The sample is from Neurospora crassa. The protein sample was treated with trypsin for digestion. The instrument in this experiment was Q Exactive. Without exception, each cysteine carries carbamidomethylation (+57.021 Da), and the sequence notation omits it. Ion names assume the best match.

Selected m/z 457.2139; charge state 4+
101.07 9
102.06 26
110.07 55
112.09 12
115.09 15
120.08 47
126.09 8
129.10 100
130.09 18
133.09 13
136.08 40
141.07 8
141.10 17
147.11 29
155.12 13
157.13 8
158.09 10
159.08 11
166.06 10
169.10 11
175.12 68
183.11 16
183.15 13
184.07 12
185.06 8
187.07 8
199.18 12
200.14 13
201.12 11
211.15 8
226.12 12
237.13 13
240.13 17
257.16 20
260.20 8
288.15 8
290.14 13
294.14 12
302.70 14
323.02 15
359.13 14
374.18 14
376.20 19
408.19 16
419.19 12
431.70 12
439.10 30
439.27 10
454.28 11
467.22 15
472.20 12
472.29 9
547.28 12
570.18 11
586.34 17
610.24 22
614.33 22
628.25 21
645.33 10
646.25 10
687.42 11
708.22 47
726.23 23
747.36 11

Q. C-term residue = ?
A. Arginine, R.

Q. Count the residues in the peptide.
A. It has 15 residues.

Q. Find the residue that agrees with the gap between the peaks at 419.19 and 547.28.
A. The two peaks differ by 128.09; this matches lysine (K), residue mass 128.09.

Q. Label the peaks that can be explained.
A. 175.12 [y1 +R], 290.14 [y2 +D], 419.19 [y3 +E], 547.28 [y4 +K], 747.36 [y6 +AE], 374.18 [y6++], 431.70 [y7++ +D], 467.22 [y8++ +A], 257.16 [b2 +KQ], 158.09 [y1-NH3], 240.13 [b2-NH3], 120.08 [b2-H2O++], 439.27 [b4-H3PO4], 101.07 [Imm-Q], 102.06 [Imm-E], 112.09 [Imm-R-NH3]

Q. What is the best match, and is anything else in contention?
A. KQS(+79.97)LENLADAEKEDR
Match probability: 99%

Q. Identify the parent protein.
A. Phosphoglycerate mutase family domain-containing protein (NCU01845, V5IN65), residues 549 to 563.

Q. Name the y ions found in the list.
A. y1, y2, y3, y4, y6, y7 and y8.